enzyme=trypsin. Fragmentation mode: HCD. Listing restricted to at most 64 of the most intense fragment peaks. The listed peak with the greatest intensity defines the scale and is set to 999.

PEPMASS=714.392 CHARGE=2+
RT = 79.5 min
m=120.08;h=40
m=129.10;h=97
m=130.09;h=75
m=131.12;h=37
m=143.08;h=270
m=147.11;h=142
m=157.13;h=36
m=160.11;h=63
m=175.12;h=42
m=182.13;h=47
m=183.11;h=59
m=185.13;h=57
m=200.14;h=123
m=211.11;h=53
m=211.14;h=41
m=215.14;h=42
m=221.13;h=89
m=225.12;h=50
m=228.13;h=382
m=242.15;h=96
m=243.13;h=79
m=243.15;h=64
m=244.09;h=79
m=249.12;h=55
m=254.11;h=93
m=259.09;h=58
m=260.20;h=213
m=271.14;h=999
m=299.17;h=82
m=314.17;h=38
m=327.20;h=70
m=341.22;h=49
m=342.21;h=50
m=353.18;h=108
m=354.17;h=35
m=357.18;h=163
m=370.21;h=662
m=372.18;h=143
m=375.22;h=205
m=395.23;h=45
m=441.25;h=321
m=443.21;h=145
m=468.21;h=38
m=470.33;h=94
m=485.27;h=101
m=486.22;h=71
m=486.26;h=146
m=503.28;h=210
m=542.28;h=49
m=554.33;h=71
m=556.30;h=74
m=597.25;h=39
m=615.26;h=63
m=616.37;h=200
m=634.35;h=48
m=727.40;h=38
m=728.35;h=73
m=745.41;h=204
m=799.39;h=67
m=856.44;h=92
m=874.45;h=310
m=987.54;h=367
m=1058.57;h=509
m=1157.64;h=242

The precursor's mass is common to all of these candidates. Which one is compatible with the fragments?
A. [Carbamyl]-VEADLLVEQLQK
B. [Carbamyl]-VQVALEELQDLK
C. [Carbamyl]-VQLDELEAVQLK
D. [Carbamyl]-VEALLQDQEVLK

Answer: B, [Carbamyl]-VQVALEELQDLK. Matched b and y ions by option: 2 for A, 15 for B, 5 for C and 4 for D.

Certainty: very strong, 99%
Ion assignments: 129.10 = y1-H2O; 130.09 = y1-NH3; 143.08 = b1; 147.11 = y1; 157.13 = internal AL-CO; 185.13 = internal AL; 200.14 = internal QV-CO; 215.14 = internal LE-CO; 225.12 = internal LE-H2O; 228.13 = internal QV; 242.15 = internal LQ; 243.13 = internal LE; 243.15 = a2; 244.09 = internal QD; 254.11 = b2-NH3; 259.09 = internal EE; 260.20 = y2; 271.14 = b2; 299.17 = internal QVA; 314.17 = internal ALE; 342.21 = a3; 353.18 = b3-NH3; 354.17 = internal LEE-H2O; 357.18 = internal LQD; 370.21 = b3; 372.18 = internal LEE; 375.22 = y3; 441.25 = b4; 443.21 = internal ALEE; 485.27 = y4-H2O; 486.22 = internal ELQD; 486.26 = y4-NH3; 503.28 = y4; 554.33 = b5; 616.37 = y5; 634.35 = y11-H2O^2; 727.40 = y6-H2O; 745.41 = y6; 856.44 = y7-H2O; 874.45 = y7; 987.54 = y8; 1058.57 = y9; 1157.64 = y10